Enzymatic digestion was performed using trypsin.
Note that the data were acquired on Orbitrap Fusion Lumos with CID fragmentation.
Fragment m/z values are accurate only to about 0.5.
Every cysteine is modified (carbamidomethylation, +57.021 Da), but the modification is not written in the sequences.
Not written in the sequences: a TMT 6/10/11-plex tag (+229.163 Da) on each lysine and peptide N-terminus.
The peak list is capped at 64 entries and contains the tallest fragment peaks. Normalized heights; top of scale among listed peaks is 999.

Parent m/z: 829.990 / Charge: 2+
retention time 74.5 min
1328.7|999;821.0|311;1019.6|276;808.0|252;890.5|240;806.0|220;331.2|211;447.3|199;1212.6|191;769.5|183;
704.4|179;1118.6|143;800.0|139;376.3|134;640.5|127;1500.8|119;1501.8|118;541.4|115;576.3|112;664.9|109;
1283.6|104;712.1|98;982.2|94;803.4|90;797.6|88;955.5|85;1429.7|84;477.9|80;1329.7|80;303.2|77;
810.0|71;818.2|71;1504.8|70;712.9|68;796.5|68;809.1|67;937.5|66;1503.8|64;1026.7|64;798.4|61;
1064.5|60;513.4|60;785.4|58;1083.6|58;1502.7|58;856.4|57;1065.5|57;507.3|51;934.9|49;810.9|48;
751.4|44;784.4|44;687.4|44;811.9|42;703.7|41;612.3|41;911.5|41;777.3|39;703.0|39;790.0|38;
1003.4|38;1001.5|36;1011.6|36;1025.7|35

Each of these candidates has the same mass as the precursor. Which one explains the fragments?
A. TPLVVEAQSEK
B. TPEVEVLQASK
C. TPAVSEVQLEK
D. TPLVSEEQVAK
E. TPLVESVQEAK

Answer E: TPLVESVQEAK.

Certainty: near certain, 99%
Peak labels:
* 376.3 = y1
* 447.3 = y2
* 576.3 = y3
* 704.4 = y4
* 803.4 = y5
* 890.5 = y6
* 1019.6 = y7
* 1118.6 = y8
* 1328.7 = y10
* 664.9 = y10^2
* 331.2 = b1
* 541.4 = b3
* 640.5 = b4
* 769.5 = b5
* 856.4 = b6
* 955.5 = b7
* 1083.6 = b8
* 1212.6 = b9
* 1283.6 = b10
* 687.4 = y4-NH3
* 785.4 = y5-H2O
* 1001.5 = y7-H2O
* 751.4 = b5-H2O
* 937.5 = b7-H2O
* 303.2 = a1
* 513.4 = a3
* 821.0 = precursor-H2O^2
* 1329.7 = y10 M+1